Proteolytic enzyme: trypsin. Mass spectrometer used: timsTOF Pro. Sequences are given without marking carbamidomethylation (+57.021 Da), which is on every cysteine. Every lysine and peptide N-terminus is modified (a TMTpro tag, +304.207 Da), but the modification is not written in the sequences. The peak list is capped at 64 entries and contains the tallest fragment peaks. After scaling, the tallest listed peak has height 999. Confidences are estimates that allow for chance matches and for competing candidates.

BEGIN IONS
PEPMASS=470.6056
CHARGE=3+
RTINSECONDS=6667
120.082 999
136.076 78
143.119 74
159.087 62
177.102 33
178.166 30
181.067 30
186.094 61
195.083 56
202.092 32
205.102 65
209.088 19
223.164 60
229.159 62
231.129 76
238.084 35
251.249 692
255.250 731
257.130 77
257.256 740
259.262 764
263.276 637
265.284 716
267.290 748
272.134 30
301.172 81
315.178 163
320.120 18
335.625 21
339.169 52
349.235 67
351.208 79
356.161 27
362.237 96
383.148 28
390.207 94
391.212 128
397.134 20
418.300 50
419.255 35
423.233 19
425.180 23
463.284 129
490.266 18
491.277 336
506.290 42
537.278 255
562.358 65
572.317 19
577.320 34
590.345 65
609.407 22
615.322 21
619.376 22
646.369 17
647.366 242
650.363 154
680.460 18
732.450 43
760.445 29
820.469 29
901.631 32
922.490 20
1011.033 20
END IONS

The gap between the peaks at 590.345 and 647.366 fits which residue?
The step is 57.021; glycine (G) has residue mass 57.021 and matches it.

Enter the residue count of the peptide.
Residue count: 10.

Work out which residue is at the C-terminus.
R, that is, arginine.

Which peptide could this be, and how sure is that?
GEVGLLFTNR, probability 0.99

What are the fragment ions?
390.207	y3
537.278	y4
650.363	y5
820.469	y7
362.237	b1
491.277	b2
590.345	b3
647.366	b4
760.445	b5
272.134	y2-NH3
463.284	a2
562.358	a3
619.376	a4
732.450	a5
120.082	imm F

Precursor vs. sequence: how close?
The theoretical value, m/z 470.6072, yields a relative error of -3.5 ppm.

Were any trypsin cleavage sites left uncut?
No missed cleavages.

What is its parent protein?
Ribosome assembly factor mrt4 (Mrto4, A0A8C2QDM1), residues 99 to 108 (other genes whose proteins hold it: 4).

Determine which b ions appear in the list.
b1, b2, b3, b4 and b5.